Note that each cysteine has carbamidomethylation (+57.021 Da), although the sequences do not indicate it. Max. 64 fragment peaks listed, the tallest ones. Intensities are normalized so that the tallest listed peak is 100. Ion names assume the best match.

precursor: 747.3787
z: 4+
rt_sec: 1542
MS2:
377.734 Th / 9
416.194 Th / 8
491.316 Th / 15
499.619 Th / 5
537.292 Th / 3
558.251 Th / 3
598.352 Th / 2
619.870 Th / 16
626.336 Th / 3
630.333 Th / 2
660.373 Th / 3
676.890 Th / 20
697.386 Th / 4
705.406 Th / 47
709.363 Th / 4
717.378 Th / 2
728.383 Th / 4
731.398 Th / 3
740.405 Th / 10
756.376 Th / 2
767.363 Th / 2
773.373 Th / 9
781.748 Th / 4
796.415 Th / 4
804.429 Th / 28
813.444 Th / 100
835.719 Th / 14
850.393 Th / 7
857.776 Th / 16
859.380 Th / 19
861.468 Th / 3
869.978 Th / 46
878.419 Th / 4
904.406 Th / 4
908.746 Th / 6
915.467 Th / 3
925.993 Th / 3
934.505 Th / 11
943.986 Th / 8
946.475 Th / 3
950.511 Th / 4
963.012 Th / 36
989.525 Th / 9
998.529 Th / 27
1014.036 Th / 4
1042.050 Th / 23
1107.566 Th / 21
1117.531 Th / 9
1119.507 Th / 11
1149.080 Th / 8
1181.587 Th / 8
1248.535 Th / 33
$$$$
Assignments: 491.316: y8 2+; 619.870: y11 2+ +AGE; 676.890: y12 2+ +N; 705.406: y13 2+ +G; 499.619: y14 3+ +S; 813.444: y15 2+ +E; 869.978: y16 2+ +L; 934.505: y17 2+ +E; 963.012: y18 2+ +G; 998.529: y19 2+ +A; 1042.050: y20 2+ +S; 1107.566: y21 2+ +M; 857.776: y24 3+ +PIM[Oxidation]; 416.194: b4; 626.336: b6 +PI; 773.373: b7 +M[Oxidation]; 904.406: b8 +M; 1119.507: b11 +SAG; 1248.535: b12 +E; 740.405: y14-NH3 2+; 804.429: y15-H2O 2+; 861.468: y16-NH3 2+; 925.993: y17-NH3 2+; 989.525: y19-H2O 2+
Proposed peptide: MGINPIM[Oxidation]MSAGELESGNAGEPAKLIRQR
Assignment confidence: 0.95
Molecular formula: C124H212N38O41S3 | Calculated mass: 2985.4834 Da | Precursor mass error: +0.8 ppm | Explained intensity: 77% | Cleavages seen: 14 of 27 | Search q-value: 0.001 | Neutral mass: 2985.486 Da | Order not shown by the fragments: M1-N4, P5-I6, A18-E20, P21-R28

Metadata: The sample was prepared from Arabidopsis thaliana. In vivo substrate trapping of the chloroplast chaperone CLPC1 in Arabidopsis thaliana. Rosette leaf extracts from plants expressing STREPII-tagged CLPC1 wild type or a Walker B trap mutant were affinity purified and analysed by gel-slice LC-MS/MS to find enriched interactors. Experimental condition: material: rosette leaf, StrepTactin affinity eluate. enzyme=trypsin. Measured on Q Exactive.